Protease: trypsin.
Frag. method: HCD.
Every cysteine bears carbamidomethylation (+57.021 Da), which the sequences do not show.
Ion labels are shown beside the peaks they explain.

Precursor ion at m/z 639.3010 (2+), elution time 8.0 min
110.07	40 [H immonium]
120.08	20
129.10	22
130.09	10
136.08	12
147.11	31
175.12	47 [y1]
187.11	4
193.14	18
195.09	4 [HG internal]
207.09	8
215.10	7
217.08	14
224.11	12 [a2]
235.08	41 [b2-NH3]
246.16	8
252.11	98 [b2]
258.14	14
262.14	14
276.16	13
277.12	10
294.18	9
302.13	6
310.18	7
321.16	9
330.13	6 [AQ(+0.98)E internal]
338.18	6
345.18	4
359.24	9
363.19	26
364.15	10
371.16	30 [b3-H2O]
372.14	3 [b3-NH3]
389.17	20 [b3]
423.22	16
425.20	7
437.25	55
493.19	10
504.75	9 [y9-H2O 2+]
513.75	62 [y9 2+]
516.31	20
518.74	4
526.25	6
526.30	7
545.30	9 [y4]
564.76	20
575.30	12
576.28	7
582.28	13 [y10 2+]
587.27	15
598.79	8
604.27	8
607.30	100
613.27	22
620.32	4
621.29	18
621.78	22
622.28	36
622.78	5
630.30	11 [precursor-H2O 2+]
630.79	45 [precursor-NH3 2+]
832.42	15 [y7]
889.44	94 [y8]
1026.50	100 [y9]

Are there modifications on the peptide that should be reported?
Yes, it bears deamidation on Q7.

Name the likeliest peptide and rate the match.
NHHGSAQ(+0.98)EQLR
Estimated probability: 0.95

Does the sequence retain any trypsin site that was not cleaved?
No, none.

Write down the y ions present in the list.
y1, y4, y7, y8, y9 and y10.

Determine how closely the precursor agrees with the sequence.
The calculated m/z comes out at 639.3027, for an error of -2.7 ppm.

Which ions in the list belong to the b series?
b2 and b3.